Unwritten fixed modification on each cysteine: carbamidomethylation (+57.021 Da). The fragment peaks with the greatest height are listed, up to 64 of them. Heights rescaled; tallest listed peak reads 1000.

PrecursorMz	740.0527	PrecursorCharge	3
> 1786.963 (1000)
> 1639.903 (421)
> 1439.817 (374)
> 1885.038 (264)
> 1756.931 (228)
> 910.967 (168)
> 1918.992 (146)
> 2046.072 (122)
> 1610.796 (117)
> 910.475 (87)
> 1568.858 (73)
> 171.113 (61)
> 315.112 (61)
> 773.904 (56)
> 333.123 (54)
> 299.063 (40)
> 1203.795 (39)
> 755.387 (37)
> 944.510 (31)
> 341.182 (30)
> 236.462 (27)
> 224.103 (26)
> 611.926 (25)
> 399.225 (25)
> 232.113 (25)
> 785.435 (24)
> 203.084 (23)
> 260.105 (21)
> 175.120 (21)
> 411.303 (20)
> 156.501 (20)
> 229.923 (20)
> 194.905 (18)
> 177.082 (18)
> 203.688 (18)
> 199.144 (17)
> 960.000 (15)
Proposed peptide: ATCVFAEPQFRPAVVEAVAR, 0.90
Elemental formula: C99H156N28O28S
Precursor error: -0.1 ppm
Bonds covered: 7 of 19
Measured neutral mass: 2217.136 Da
Order not shown by the fragments: A1-T2, P8-A19
Peak annotations:
171.113	internal-AV
175.120	y1
199.144	internal-VV
232.113	internal-CV-28
260.105	internal-CV
315.112	b3-18
333.123	b3
399.225	y8-17^2
1439.817	y13
1568.858	y14
1639.903	y15
1786.963	y16
2046.072	y18

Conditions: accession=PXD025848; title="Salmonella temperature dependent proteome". Sample from Salmonella enterica subsp. enterica serovar Typhimurium str. 14028S. The study examines how Salmonella Typhimurium adapts its proteome to growth outside the host, combining nutrient-rich (LB) or minimal (PCN) medium with growth temperatures from 8 °C to 37 °C. Whole-cell lysates of wild-type cultures at late-log phase were analysed by label-free quantification, with three biological replicates per condition. Each lower temperature was compared with 37 °C in the same medium. Late-log cells lysed in 9.3 M urea; DTT reduction, iodoacetamide alkylation, LysC/trypsin digestion; nano-LC on PepMap C18 (50 cm, 180 min gradient) with Q Exactive Plus, data-dependent MS/MS, label-free quantification. Conditions of this sample: strain: 14028s (NCTC 12023); genotype: wild type; material: whole cell lysate; treatment: growth temperature 20 °C; medium: LB medium. Protease for the digest: trypsin.